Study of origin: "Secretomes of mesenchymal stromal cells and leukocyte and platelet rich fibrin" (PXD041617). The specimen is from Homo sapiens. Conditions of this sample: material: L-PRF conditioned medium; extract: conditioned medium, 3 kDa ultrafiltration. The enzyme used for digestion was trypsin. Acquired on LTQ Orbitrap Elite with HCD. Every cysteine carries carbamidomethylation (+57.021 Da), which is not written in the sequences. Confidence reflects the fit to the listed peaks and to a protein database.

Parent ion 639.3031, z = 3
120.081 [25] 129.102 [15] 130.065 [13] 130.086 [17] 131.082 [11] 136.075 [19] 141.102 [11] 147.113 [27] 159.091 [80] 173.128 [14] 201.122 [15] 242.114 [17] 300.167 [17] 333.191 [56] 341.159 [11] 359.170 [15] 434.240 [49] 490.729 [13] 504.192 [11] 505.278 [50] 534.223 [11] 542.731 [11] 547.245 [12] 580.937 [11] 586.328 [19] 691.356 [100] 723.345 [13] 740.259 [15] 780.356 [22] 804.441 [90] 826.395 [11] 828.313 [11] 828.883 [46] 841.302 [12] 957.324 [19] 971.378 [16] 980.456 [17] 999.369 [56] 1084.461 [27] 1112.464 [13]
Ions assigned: {"147.113": "y1+ +K", "333.191": "y2+ +W", "434.240": "y3+ +T", "505.278": "y4+ +A", "691.356": "y5+ +W", "804.441": "y6+ +I", "723.345": "y12++", "828.883": "y14++ +PN", "828.313": "b8+", "999.369": "b10+ +NG", "1112.464": "b11+ +I", "129.102": "y1-H2O+", "130.086": "y1-NH3+", "242.114": "b3-H2O+", "131.082": "a2+", "971.378": "a10+", "1084.461": "a11+", "341.159": "internal WAT-H2O", "359.170": "internal WAT", "136.075": "immonium Y", "159.091": "immonium W"}
Likeliest peptide: ASTPNGYDNGIIWATWK with a sodium ion in place of a proton (+21.982 Da); the site is not settled (probable)
Organism: Homo sapiens | Precursor neutral mass: 1914.887 Da